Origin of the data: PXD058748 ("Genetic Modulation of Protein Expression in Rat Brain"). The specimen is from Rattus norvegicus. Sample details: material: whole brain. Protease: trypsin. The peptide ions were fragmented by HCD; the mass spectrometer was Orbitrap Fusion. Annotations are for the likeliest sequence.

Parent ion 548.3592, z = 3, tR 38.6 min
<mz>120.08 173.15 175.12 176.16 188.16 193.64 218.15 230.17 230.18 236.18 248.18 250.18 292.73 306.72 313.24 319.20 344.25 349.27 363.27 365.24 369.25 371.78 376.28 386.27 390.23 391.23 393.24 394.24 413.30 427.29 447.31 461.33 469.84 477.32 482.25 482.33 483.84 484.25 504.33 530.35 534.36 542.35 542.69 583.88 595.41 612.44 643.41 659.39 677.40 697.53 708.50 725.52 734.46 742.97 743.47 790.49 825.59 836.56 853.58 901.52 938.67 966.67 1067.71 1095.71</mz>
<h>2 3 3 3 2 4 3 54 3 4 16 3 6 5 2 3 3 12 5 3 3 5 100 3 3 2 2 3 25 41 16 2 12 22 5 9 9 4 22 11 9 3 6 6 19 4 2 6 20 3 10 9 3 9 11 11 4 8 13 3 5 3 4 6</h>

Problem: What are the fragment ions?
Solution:
- y1 +K(+229.16), 376.28
- y2 +T, 477.32
- y4 +EA, 677.40
- y5 +L, 790.49
- b1 +(+229.16)-R, 386.27
- b1^2, 193.64
- b2^2 +L, 250.18
- b3 +L, 612.44
- b3^2, 306.72
- b4 +L, 725.52
- b4^2, 363.27
- b5 +Q, 853.58
- b5^2, 427.29
- b6 +L, 966.67
- b6^2, 483.84
- b7 +E, 1095.71
- b8^2 +A, 583.88
- y3-H2O, 530.35
- y4-H2O, 659.39
- y6-NH3, 901.52
- b2-NH3, 482.33
- b3-NH3, 595.41
- b4-NH3, 708.50
- b5-NH3, 836.56
- a4, 697.53
- a5, 825.59
- a6, 938.67
- a7, 1067.71
- precursor-H2O^3, 542.35
- precursor-NH3^3, 542.69
- cleaved tag, 230.17

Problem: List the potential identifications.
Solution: (+229.16)-RLLLQLEATK(+229.16)
Reliability: confident, 99%